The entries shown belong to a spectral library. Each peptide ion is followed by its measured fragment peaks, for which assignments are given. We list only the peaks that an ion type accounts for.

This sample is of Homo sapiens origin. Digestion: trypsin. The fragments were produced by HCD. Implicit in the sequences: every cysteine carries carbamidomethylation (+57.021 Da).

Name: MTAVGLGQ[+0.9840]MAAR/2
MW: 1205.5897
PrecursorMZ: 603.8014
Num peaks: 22
143.1176 9 int. AV-CO
171.1125 5 int. AV
173.0917 4 int. TA
175.1187 6 y1
205.1003 12 a2
215.0846 24 b2-H2O
228.1345 4 int. AVG
233.0954 15 b2
272.1601 3 int. TAV
286.1215 42 b3-H2O
304.1321 20 b3
317.1921 3 y3
375.2062 9 a4
403.2007 3 b4
448.2334 8 y4
577.2722 4 y5
634.2965 48 y6
747.3806 15 y7
804.4022 100 y8
903.4693 24 y9
974.5079 30 y10
1075.5522 7 y11
Certainty: near certain, 99%

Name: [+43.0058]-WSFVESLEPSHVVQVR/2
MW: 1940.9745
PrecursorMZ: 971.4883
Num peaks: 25
230.0918 5 b1
299.1130 13 b2-H2O
317.1235 13 b2
402.2449 9 y3
446.1812 35 b3-H2O
463.2174 6 int. SFVE
464.1916 29 b3
501.3127 12 y4
563.2596 34 b4
600.3819 7 y5
625.8439 6 y11(2+)
690.3667 6 y12(2+)
692.3004 11 b5
739.8997 6 y13(2+)
761.3217 9 b6-H2O
813.4323 7 y14(2+)
856.9496 16 y15(2+)
874.4034 6 b7-H2O
921.5242 100 y8
962.9816 11 precursor-NH3(2+)
1050.5656 43 y9
1163.6439 18 y10
1250.6825 30 y11
1379.7246 36 y12
1478.7921 13 y13
Certainty: near certain, 99%

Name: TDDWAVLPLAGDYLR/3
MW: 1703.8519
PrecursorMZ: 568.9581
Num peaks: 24
136.0759 14 immonium Y
159.0919 49 immonium W
175.1191 22 y1
183.1494 48 int. LP-CO
211.1443 26 int. LP
217.0824 9 b2
258.1238 10 int. WA
282.1812 9 int. PLA
332.1088 15 b3
373.1511 17 int. DWA
417.1407 8 int. DDW
451.2665 30 y3
452.7482 33 y8(2+)
488.1797 8 int. DDWA
566.2933 11 y4
571.2156 13 b5-H2O
589.2243 32 b5
623.3152 61 y5
670.2819 9 b6-H2O
688.2945 28 b6
694.3519 100 y6
801.3779 12 b7
807.4364 37 y7
904.4881 96 y8
Certainty: near certain, 99%

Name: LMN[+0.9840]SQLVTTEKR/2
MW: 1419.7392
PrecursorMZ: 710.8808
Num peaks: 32
175.1198 17 y1
216.0987 5 int. SQ
217.1378 62 a2
245.1325 19 b2
303.2151 26 y2
313.1158 9 int. N[+0.9840]SQ-H2O
331.1267 13 int. N[+0.9840]SQ
432.2595 6 y3
444.2106 11 int. N[+0.9840]SQL
478.7796 5 y8-H2O(2+)
479.2752 6 y8-NH3(2+)
487.7888 4 y8(2+)
531.3032 32 y9(2+)
533.3068 14 y4
575.2507 7 b5
579.8126 6 y10-H2O(2+)
580.3027 6 y10-NH3(2+)
588.8168 73 y10(2+)
634.3549 73 y5
645.3309 4 y11-H2O(2+)
645.8290 5 y11-NH3(2+)
654.3380 41 y11(2+)
701.8759 9 precursor-H2O(2+)
702.3726 9 precursor-NH3(2+)
733.4230 67 y6
846.5083 50 y7
974.5673 27 y8
1061.6016 15 y9
1158.6145 4 y10-H2O
1159.6041 11 y10-NH3
1176.6265 100 y10
1307.6598 6 y11
Certainty: near certain, 99%